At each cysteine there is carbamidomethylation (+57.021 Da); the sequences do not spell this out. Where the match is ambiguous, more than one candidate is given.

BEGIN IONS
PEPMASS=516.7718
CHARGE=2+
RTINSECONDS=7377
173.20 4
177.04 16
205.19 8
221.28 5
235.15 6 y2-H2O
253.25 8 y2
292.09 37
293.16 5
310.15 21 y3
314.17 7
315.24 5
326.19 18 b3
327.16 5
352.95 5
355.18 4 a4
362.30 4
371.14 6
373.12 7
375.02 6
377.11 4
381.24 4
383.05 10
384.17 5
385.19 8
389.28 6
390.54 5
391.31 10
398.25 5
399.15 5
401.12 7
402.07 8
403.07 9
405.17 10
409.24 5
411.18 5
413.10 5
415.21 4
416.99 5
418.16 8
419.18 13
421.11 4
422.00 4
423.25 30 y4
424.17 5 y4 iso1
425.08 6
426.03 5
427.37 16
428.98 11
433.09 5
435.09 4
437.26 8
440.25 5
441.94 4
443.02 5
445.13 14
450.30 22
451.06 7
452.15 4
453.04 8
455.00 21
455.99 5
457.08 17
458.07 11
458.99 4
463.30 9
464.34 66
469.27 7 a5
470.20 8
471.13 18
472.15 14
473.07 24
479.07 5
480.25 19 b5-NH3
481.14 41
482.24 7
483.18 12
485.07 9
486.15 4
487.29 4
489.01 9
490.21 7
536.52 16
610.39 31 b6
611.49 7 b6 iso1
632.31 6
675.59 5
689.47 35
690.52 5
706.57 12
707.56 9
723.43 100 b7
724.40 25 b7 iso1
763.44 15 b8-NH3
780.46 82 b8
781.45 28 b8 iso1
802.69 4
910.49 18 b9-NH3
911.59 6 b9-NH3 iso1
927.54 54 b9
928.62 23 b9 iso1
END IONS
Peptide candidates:
* DPLGNLIGFS (almost certain, 99%)
Formula: C47H73N11O15; Intensity explained: 39%; Backbone bonds with an ion: 5 of 9; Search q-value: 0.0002; Taxon: Schizosaccharomyces pombe; Precursor neutral mass: 1031.529 Da; Residues whose order the peaks leave open: D1-L3, G4-L6

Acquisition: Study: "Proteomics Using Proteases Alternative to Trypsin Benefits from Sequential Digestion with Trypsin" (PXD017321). The analysed material came from Schizosaccharomyces pombe OY26. Spectra from LTQ Orbitrap Elite, fragmentation method CID. Fragment tolerance: 0.5 m/z.